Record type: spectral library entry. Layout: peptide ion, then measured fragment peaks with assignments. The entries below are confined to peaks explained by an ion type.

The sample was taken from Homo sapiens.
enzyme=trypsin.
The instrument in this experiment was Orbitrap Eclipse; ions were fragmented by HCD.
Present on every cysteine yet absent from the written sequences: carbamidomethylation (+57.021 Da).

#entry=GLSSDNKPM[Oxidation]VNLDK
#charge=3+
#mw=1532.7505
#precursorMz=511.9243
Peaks
- 129.102 (272) = y(1)-H2O,
- 130.086 (90) = y(1)-NH3,
- 143.118 (1000) = a(2),
- 147.077 (68) = internal-SS-CO,
- 147.113 (168) = y(1),
- 171.113 (213) = b(2),
- 175.071 (69) = internal-SS,
- 243.146 (56) = internal-NK,
- 258.144 (34) = b(3),
- 262.140 (103) = y(2),
- 375.227 (29) = y(3),
- 489.266 (59) = y(4),
- 537.785 (96) = y(9)(2+),
- 571.291 (28) = internal-PM[Oxidation]VNL,
- 595.294 (49) = y(10)(2+),
- 638.811 (95) = y(11)(2+),
- 650.332 (147) = y(12)-CH4SO(2+),
- 682.331 (250) = y(12)(2+),
- 686.319 (36) = internal-PM[Oxidation]VNLD,
- 768.421 (242) = y(7)-CH4SO,
- 832.423 (328) = y(7)
Conf.: 99%

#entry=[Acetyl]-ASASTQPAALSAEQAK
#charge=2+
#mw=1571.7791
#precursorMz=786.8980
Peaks
- 129.103 (42) = y(1)-H2O,
- 159.076 (29) = internal-SA,
- 171.076 (34) = internal-ST-H2O,
- 183.076 (102) = b(2)-H2O,
- 189.087 (19) = internal-ST,
- 201.087 (152) = b(2),
- 218.150 (27) = y(2),
- 226.118 (84) = internal-QP,
- 228.098 (41) = internal-SAS-H2O,
- 230.114 (39) = internal-TQ,
- 240.135 (28) = internal-PAA,
- 244.129 (32) = a(3),
- 246.107 (40) = internal-SAS,
- 254.113 (396) = b(3)-H2O,
- 272.124 (324) = b(3),
- 299.136 (20) = internal-STQ-H2O,
- 317.146 (26) = internal-STQ,
- 329.146 (31) = internal-AEQ,
- 331.161 (34) = a(4),
- 341.146 (154) = b(4)-H2O,
- 346.210 (27) = y(3),
- 359.156 (141) = b(4),
- 442.191 (144) = b(5)-H2O,
- 475.251 (59) = y(4),
- 493.270 (69) = y(10)(2+),
- 546.285 (59) = y(5),
- 548.296 (31) = y(11)-H2O(2+),
- 570.243 (20) = b(6)-H2O,
- 633.321 (148) = y(6),
- 746.397 (105) = y(7),
- 817.442 (85) = y(8),
- 888.476 (72) = y(9),
- 967.515 (22) = y(10)-H2O,
- 985.530 (1000) = y(10),
- 1096.554 (86) = y(11)-NH3,
- 1113.594 (40) = y(11),
- 1214.633 (69) = y(12),
- 1301.664 (42) = y(13)
Conf.: 99%

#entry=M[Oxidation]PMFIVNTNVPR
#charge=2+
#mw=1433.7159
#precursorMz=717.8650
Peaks
- 120.081 (330) = imm F,
- 181.097 (358) = b(2)-CH4SO,
- 245.096 (214) = b(2),
- 272.173 (273) = y(2),
- 312.137 (338) = b(3)-CH4SO,
- 376.137 (289) = b(3),
- 523.199 (179) = b(4),
- 685.863 (360) = prec-CH4SO(2+),
- 700.373 (476) = y(6),
- 799.438 (989) = y(7),
- 912.520 (816) = y(8),
- 1059.603 (1000) = y(9),
- 1190.641 (395) = y(10)
Conf.: 99%

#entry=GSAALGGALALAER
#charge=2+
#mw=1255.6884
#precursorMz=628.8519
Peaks
- 129.066 (55) = internal-GA,
- 159.076 (47) = internal-SA,
- 175.119 (140) = y(1),
- 198.087 (316) = b(3)-H2O,
- 216.098 (129) = b(3),
- 259.141 (76) = a(4),
- 269.124 (59) = b(4)-H2O,
- 287.135 (227) = b(4),
- 372.224 (58) = y(7)(2+),
- 375.198 (53) = y(3),
- 382.208 (34) = b(5)-H2O,
- 488.283 (57) = y(4),
- 559.320 (104) = y(5),
- 672.397 (70) = y(6),
- 725.429 (32) = y(7)-H2O,
- 743.438 (71) = y(7),
- 783.431 (114) = y(8)-NH3,
- 800.463 (202) = y(8),
- 857.483 (1000) = y(9),
- 970.563 (329) = y(10),
- 1041.601 (48) = y(11)
Conf.: 99%